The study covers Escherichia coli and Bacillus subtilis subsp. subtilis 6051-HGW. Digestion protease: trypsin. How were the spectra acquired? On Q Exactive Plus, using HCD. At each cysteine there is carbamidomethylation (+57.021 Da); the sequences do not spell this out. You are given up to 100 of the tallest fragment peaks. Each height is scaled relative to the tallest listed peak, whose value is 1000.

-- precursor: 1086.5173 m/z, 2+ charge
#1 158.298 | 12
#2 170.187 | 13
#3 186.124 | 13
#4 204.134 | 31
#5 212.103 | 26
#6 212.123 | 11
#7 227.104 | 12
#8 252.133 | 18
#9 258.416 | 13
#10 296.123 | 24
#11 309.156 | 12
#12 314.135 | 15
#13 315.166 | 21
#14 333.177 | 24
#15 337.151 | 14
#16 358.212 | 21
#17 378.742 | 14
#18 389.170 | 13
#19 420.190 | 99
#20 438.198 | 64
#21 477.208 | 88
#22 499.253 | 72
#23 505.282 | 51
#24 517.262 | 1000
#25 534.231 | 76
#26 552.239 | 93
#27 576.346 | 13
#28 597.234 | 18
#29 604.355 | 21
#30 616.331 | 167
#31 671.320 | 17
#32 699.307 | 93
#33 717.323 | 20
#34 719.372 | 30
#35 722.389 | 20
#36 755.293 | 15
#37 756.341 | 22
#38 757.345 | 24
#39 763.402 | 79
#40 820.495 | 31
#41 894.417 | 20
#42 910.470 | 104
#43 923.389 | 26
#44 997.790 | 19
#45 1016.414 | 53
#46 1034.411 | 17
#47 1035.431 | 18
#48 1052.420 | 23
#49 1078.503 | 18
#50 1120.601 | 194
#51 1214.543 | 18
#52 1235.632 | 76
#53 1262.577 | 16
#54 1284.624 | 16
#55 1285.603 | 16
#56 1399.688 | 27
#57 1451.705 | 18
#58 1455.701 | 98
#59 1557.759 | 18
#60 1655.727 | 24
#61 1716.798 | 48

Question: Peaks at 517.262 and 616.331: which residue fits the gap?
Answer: Spacing 99.069 -> valine (V), residue mass 99.068.

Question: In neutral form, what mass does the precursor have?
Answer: Evaluating 2 × (m/z − 1.00728) gives 2171.020 Da.

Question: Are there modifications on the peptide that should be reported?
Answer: No, none.

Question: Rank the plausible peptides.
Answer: EPAGTGGFGYDPIFFVPSEGK [99%]

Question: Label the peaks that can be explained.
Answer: 186.12 y2-H2O, 204.13 y2, 227.10 b2, 296.12 internal PSE-H2O, 314.14 internal PSE, 315.17 y3-H2O, 333.18 y3, 337.15 b4-H2O, 358.21 internal PIF, 438.20 b5-H2O, 499.25 y5-H2O, 505.28 internal PIFF, 517.26 y5, 552.24 b7-H2O, 616.33 y6, 699.31 b8-H2O, 717.32 b8, 756.34 b9-H2O, 763.40 y7, 910.47 y8, 1034.41 b11-H2O, 1052.42 b11, 1120.60 y10, 1235.63 y11, 1262.58 b13, 1455.70 y13, 1716.80 y16

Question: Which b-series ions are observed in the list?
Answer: b2, b8, b11 and b13.

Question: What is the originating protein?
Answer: dITP/XTP pyrophosphatase (rdgB, Q8XCU5, Escherichia coli), residues 147 to 167.

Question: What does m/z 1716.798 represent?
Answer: m/z 1716.798 represents y16, namely the last 16 residues (GGFGYDPIFFVPSEGK), charge 1+.

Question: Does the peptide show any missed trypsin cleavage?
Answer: None.